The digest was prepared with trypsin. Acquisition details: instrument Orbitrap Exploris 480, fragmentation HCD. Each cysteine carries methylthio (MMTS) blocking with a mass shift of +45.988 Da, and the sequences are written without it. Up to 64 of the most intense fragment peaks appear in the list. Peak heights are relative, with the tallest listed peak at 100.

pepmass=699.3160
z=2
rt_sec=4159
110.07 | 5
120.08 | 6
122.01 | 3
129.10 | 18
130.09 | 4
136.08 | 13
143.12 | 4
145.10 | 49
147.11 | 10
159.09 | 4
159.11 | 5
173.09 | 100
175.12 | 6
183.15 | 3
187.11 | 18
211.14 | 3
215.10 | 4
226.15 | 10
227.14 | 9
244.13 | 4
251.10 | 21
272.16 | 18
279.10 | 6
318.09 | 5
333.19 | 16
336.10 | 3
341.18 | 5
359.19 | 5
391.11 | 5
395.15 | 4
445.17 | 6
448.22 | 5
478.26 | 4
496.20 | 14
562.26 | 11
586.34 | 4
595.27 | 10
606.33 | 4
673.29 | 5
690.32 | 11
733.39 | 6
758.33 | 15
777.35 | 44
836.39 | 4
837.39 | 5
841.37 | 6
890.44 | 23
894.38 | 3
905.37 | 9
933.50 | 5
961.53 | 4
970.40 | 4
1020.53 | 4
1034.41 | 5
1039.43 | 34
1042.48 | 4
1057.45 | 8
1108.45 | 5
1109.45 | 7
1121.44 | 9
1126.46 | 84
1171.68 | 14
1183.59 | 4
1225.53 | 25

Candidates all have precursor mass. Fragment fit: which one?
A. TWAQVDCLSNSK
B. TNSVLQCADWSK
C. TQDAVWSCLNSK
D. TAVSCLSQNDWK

Choice D, TAVSCLSQNDWK.

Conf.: confident, 99%
Ions assigned: 129.10 -> y1-H2O; 130.09 -> y1-NH3; 145.10 -> a2; 147.11 -> y1; 159.09 -> Imm-W; 159.11 -> int VS-CO; 173.09 -> b2; 187.11 -> int VS; 272.16 -> b3; 318.09 -> int VSC-H2O; 333.19 -> y2; 336.10 -> int VSC; 341.18 -> b4-H2O; 359.19 -> b4; 445.17 -> int SQND; 448.22 -> y3; 562.26 -> y4; 673.29 -> y5-NH3; 690.32 -> y5; 777.35 -> y6; 890.44 -> y7; 1039.43 -> y8; 1108.45 -> y9-H2O; 1109.45 -> y9-NH3; 1126.46 -> y9; 1225.53 -> y10
Likely also present: DYSEM[+15.9949]YVTCAR/2 at m/z 700.27, with 175.12 -> y1; 279.10 -> b2; 395.15 -> y3; 496.20 -> y4; 595.27 -> y5; 758.33 -> y6; 905.37 -> y7; 1034.41 -> y8; 1121.44 -> y9